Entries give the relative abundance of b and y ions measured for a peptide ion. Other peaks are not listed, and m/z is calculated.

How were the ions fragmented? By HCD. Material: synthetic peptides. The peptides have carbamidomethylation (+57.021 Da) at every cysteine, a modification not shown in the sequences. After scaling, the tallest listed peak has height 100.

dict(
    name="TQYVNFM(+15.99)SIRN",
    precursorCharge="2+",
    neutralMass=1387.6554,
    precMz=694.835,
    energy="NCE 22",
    mass_to_charge=[133.0608,230.1135,289.1619,393.1768,402.2459,489.2780,492.2453,580.2819,606.2882,628.8082,636.3134,644.3112,753.3566,783.3818,897.4247,900.3920,996.4931,1100.5081,1159.5564],
    y=[7,100,21,42,3,15,17,20,6,17,16,7,3,16,53,4,36,3,84],
    assignment=["y1","b2","y2","b3","y3","y4","b4","y9^2","b5","b10^2","y5","y10^2","b6","y6","y7","b7","y8","b9","y9"]
)

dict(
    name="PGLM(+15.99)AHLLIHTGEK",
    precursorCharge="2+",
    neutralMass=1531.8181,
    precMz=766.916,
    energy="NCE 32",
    mass_to_charge=[147.1128,155.0815,268.1656,276.1554,333.1768,415.2010,434.2245,524.3009,550.3077,559.8195,571.2834,600.8315,623.2970,629.3423,633.3372,684.3675,689.8792,693.8635,718.3900,736.3810,797.4516,849.4651,910.5356,962.5492,1047.5946,1099.6082,1118.6317,1200.6558,1265.6671],
    y=[49,50,49,11,54,43,99,16,16,10,100,9,31,12,27,47,19,42,34,36,57,44,61,44,66,21,45,9,10],
    assignment=["y1","b2","b3","y2","y3","b4","y4","y9^2","b10^2","y10^2","y5","b11^2","b6","b12^2","y11^2","y6","y12^2","b13^2","y13^2","b7","y7","b8","y8","b9","y9","b10","y10","b11","y11"]
)

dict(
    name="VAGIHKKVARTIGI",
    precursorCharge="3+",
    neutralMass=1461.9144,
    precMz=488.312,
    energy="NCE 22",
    mass_to_charge=[171.1128,646.9117,682.4302],
    y=[18,100,64],
    assignment=["b2","y12^2","y13^2"]
)

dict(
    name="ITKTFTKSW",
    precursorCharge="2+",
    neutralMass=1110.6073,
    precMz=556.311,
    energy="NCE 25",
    mass_to_charge=[205.0972,215.1390,292.1292,343.2340,410.7500,420.2242,444.2816,449.2451,454.2660,499.7689,521.2719,591.3501,668.3402,692.3978,769.3879,820.4927,897.4828,907.5247,998.5306],
    y=[22,25,36,11,2,10,15,100,16,72,15,6,24,6,54,17,32,8,13],
    assignment=["y1","b2","y2","b3","b7^2","y3","b4","y7^2","b8^2","y8^2","y4","b5","y5","b6","y6","b7","y7","b8","y8"]
)

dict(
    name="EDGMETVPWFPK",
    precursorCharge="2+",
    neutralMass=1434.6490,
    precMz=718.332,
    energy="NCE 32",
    mass_to_charge=[147.1128,244.1656,245.0768,302.0983,391.2340,433.1388,577.3133,674.3661,773.4344,874.4822,1003.5247,1134.5652,1191.5867],
    y=[9,47,6,30,27,5,6,100,16,32,32,2,7],
    assignment=["y1","y2","b2","b3","y3","b4","y4","y5","y6","y7","y8","y9","y10"]
)

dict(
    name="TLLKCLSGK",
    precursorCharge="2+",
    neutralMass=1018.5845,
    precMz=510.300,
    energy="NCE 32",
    mass_to_charge=[147.1128,204.1343,215.1390,291.1663,328.2231,346.6916,403.2336,404.2504,456.3181,459.7757,564.2810,616.3487,692.3760,729.4327,805.4600,816.4648,873.4863,918.5441],
    y=[25,24,100,24,7,11,52,18,1,23,61,5,66,3,98,2,1,4],
    assignment=["y1","y2","b2","y3","b3","y6^2","y7^2","y4","b4","y8^2","y5","b5","y6","b6","y7","b7","b8","y8"]
)

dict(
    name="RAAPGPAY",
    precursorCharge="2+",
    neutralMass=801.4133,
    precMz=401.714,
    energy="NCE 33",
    mass_to_charge=[182.0812,228.1455,299.1826,350.1711,453.2568,550.3096,621.3467],
    y=[19,1,6,2,100,2,18],
    assignment=["y1","b2","b3","y3","b5","b6","b7"]
)